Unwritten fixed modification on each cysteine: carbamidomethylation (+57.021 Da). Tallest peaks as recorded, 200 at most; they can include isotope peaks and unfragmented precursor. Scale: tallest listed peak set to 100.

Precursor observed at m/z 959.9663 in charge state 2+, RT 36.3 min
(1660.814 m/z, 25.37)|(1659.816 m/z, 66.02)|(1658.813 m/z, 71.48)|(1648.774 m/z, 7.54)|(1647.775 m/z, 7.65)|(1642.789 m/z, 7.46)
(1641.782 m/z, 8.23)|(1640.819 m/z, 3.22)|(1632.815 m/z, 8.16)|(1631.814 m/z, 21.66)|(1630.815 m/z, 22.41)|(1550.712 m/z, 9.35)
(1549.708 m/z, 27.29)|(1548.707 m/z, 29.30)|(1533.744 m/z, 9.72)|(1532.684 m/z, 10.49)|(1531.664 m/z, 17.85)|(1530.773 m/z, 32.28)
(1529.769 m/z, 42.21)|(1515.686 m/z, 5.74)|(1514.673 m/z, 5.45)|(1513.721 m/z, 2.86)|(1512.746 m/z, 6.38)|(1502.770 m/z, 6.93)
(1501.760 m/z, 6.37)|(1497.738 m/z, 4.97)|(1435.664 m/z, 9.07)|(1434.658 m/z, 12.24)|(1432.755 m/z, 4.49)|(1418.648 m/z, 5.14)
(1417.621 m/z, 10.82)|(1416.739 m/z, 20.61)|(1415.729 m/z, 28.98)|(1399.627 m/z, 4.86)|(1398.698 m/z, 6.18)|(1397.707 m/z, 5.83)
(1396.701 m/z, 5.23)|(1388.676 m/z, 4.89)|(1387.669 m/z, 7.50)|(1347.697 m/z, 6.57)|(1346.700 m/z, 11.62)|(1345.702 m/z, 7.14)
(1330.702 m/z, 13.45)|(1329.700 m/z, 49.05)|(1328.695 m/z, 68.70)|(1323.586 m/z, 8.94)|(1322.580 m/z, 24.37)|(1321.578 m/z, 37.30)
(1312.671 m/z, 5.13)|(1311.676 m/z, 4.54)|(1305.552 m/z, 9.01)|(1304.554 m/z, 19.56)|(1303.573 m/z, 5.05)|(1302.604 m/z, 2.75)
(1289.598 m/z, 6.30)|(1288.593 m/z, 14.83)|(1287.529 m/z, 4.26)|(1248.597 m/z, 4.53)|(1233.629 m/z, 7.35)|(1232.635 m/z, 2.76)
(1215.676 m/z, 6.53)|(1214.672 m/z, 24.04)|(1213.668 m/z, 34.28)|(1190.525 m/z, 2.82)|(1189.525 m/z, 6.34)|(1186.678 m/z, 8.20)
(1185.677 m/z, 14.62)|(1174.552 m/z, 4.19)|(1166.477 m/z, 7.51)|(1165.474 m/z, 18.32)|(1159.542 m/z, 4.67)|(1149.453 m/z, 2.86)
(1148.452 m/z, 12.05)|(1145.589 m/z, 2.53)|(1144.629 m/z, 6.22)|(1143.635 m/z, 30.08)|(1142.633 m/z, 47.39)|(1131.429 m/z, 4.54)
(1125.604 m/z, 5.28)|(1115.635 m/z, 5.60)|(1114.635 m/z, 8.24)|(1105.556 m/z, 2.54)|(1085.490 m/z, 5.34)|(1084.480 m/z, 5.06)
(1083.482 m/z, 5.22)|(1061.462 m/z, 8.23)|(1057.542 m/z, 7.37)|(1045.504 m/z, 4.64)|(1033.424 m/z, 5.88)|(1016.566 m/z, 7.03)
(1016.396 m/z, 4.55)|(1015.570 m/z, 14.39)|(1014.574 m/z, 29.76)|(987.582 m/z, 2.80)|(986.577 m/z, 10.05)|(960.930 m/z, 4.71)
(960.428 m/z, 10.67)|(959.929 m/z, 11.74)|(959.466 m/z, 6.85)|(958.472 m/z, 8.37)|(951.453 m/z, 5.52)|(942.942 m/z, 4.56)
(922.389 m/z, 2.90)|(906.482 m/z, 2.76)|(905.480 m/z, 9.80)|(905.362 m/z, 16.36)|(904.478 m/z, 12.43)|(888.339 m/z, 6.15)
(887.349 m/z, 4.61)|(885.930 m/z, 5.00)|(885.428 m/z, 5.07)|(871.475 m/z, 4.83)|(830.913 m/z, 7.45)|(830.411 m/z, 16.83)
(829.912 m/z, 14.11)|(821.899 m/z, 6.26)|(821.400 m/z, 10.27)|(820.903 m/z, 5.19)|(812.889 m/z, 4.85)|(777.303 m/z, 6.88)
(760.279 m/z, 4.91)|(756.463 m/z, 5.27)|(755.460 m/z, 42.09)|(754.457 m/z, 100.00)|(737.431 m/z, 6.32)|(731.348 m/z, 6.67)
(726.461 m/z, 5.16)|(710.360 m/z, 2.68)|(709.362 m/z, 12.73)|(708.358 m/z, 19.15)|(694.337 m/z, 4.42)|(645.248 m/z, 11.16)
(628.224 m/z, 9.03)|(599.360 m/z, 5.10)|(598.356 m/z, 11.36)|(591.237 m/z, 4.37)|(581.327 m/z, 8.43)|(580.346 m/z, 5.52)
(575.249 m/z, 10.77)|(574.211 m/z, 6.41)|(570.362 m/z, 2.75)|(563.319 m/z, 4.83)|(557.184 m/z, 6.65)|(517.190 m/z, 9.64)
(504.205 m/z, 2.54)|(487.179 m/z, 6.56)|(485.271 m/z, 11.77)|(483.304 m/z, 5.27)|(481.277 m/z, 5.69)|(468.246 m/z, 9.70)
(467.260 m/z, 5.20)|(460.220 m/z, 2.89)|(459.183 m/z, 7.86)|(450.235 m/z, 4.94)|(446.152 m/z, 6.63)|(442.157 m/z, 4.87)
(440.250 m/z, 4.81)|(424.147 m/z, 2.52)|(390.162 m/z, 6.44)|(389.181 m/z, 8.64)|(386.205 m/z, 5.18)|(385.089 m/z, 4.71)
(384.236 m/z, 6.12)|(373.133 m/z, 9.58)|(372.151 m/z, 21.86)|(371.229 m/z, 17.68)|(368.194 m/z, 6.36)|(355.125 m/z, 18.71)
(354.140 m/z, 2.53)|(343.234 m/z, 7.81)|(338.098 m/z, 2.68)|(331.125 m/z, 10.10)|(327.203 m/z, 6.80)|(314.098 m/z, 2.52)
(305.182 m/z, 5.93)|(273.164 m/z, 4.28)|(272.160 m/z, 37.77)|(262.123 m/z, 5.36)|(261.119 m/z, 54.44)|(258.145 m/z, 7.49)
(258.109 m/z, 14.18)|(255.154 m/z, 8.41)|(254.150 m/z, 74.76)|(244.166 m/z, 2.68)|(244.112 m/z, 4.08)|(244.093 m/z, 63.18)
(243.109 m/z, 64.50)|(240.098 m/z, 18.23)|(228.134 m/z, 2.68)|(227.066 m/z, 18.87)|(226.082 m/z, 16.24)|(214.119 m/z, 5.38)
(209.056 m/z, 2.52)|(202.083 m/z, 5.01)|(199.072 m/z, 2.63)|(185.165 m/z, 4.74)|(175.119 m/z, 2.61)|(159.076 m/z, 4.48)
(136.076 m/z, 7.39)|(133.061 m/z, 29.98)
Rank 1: GTIVNIRPYQADSNEQN 99%
Modified residues: none; Formula: C80H127N25O30; Calculated mass: 1917.9181 Da; Matched intensity: 78%; Bonds covered: 14 of 16; Protein match: Phycobilisome 8.9 kDa linker polypeptide, phycocyanin-associated, rod (cpcD, P73202); Position in protein: 67-83; Protein's organism: Synechocystis sp.; Termini: one end was not made by the enzyme; Order not fixed by the main ion series: G1-T2, P8-Y9
Peak assignments:
y1 133.061
immonium Y 136.076
b2 159.076
internal SN 202.083
internal VN 214.119
internal NI 228.134
internal EQ-H2O 240.098
y2-H2O 243.109
y2-NH3 244.093
y2-H2O M+1 244.112
a3 244.166
b3-H2O 254.150
b3-H2O M+1 255.154
internal EQ 258.109
y2 261.119
y2 M+1 262.123
b3 272.160
b3 M+1 273.164
internal IVN 327.203
internal SNE 331.125
a4 343.234
b4 371.229
y3-H2O 372.151
y3-NH3 373.133
internal NIR 384.236
internal PYQ 389.181
y3 390.162
internal DSNE 446.152
internal SNEQ 459.183
internal PYQA 460.220
b5-H2O 467.260
b5-NH3 468.246
internal VNIR 483.304
b5 485.271
y4-NH3 487.179
y4 504.205
a6 570.362
y5-NH3 574.211
internal PYQAD 575.249
b6-H2O 580.346
b6-NH3 581.327
y5 591.237
b6 598.356
b6 M+1 599.360
a7 726.461
b7-NH3 737.431
b7 754.457
b7 M+1 755.460
b7 M+2 756.463
y7-NH3 760.279
y7 777.303
b15-H2O^2 820.903
b15-NH3^2 821.400
b15-NH3^2 M+1 821.899
b15^2 829.912
b15^2 M+1 830.411
b15^2 M+2 830.913
b16-NH3^2 885.428
b16-NH3^2 M+1 885.930
y8-H2O 887.349
y8-NH3 888.339
y8 905.362
precursor-NH3^2 951.453
a9 986.577
a9 M+1 987.582
b9 1014.574
b9 M+1 1015.570
b9 M+2 1016.566
a10 1114.635
a10 M+1 1115.635
b10-NH3 1125.604
b10 1142.633
b10 M+1 1143.635
b10 M+2 1144.629
y10-NH3 1148.452
y10-NH3 M+1 1149.453
y10 1165.474
y10 M+1 1166.477
a11 1185.677
a11 M+1 1186.678
b11 1213.668
b11 M+1 1214.672
b11 M+2 1215.676
y11-H2O 1303.573
y11-NH3 1304.554
y11-NH3 M+1 1305.552
b12-NH3 1311.676
b12-NH3 M+1 1312.671
y11 1321.578
y11 M+1 1322.580
y11 M+2 1323.586
b12 1328.695
b12 M+1 1329.700
b12 M+2 1330.702
b13-H2O 1397.707
b13-NH3 1398.698
b13 1415.729
b13 M+1 1416.739
y12 1434.658
y12 M+1 1435.664
b14-NH3 1512.746
b14 1529.769
b14 M+1 1530.773
y13-NH3 1531.664
y13 1548.707
y13 M+1 1549.708
y13 M+2 1550.712
a15 1630.815
a15 M+1 1631.814
a15 M+2 1632.815
b15-NH3 1641.782
b15-NH3 M+1 1642.789
y14 1647.775
y14 M+1 1648.774
b15 1658.813
b15 M+1 1659.816
b15 M+2 1660.814

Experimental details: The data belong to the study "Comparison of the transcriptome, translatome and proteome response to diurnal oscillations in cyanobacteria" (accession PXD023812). The biological source of the sample is Synechocystis sp. PCC 6803 substr. GT-I. Recorded for this sample: strain: PCC 6803 substrain GT-I; material: cells; medium: BG-11; setting: turbidostat photobioreactor, artificial day-night light regime, 7% CO2. The protein sample was treated with trypsin for digestion. The spectra come from Q Exactive HF, and fragmentation was by HCD.